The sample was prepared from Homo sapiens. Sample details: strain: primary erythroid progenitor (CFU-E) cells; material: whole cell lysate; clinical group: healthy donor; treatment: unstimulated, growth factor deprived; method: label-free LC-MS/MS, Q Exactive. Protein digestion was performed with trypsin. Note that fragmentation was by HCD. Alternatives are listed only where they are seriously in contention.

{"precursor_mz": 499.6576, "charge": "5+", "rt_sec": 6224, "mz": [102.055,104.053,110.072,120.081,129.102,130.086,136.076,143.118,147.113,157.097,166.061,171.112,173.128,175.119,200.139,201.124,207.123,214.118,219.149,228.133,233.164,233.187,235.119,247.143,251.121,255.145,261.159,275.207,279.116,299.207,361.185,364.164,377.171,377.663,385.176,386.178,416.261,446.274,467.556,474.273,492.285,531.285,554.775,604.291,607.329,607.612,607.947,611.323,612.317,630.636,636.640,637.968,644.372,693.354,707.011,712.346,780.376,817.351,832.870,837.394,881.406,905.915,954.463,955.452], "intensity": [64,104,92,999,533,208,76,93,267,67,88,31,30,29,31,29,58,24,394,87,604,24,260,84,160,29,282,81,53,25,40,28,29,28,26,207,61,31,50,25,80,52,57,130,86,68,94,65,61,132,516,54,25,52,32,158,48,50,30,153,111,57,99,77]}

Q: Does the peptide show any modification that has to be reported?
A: Yes, it is modified: carbamidomethylation on C10.

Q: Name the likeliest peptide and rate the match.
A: {"IFVGGIPHNC(+57.02)GETELREYFKK": "99%"}

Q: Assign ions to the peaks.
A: imm. E = 102.055, imm. H = 110.072, imm. F = 120.081, y1-H2O = 129.102, y1-NH3 = 130.086, imm. Y = 136.076, int(GI-CO) = 143.118, y1 = 147.113, int(VG) = 157.097, int(GI) = 171.112, int(PH-CO) = 207.123, int(VGG) = 214.118, int(FV-CO) = 219.149, int(GGI) = 228.133, a2 = 233.164, int(PH) = 235.119, int(FV) = 247.143, b2 = 261.159, y2 = 275.207, int(FVGG) = 361.185, a5 = 446.274, b5 = 474.273, y7²⁺ = 492.285, y14³⁺ = 604.291, y9²⁺ = 607.329, y15³⁺ = 636.640, y18³⁺ = 712.346, y12²⁺ = 780.376, y13²⁺ = 837.394, y14²⁺ = 905.915, y15²⁺ = 954.463, b17²⁺ = 955.452

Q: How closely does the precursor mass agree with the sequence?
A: Since the calculated m/z is 499.6568, the error works out to +1.7 ppm.

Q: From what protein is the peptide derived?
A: DAZ-associated protein 1 (DAZAP1, Q96EP5), residues 115 to 135.

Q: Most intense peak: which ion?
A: That peak, m/z 120.081, is imm. F: the immonium ion of phenylalanine.

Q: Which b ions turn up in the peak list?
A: b2, b5 and b17.